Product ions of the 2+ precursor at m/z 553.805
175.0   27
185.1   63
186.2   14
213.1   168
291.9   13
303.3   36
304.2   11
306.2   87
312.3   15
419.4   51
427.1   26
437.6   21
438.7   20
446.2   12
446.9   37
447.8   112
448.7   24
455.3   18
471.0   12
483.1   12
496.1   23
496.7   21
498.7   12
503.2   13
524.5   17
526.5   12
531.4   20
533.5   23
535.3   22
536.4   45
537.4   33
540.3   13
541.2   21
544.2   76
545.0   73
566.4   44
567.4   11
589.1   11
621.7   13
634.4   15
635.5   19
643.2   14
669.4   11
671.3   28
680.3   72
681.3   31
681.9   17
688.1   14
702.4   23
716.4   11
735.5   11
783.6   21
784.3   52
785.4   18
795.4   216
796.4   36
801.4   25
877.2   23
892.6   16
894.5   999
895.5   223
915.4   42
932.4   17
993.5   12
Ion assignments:
175.0	y1 +R
306.2	y2 +M
419.4	y3 +L
566.4	y4 +F
680.3	y5 +N
795.4	y6 +D
894.5	y7 +V
447.8	y7^2
213.1	b2 +LV
427.1	b4 +VD
541.2	b5 +N
801.4	b7 +FL
671.3	b6-NH3
783.6	b7-H2O
784.3	b7-NH3
915.4	b8-NH3
185.1	a2
567.4	y4 iso1
681.3	y5 iso1
785.4	b7-NH3 iso1
796.4	y6 iso1
895.5	y7 iso1
Shortlist:
- LVVDNFLMR [almost certain, 99%]
Modifications: none; Molecular formula: C50H83N13O13S; Backbone bonds with an ion: 7 of 8; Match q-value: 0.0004; Taxon: Oryza sativa; Order not fixed by the main ion series: L1-V2

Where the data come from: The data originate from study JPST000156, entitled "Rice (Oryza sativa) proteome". The sample derives from Oryza sativa. Recorded for this sample: material: undifferentiated cultured cells; extract: tryptic digest. Peptides were produced with trypsin as the protease. Data were collected on LTQ Orbitrap. Expect fragment mass errors of up to 0.5 m/z.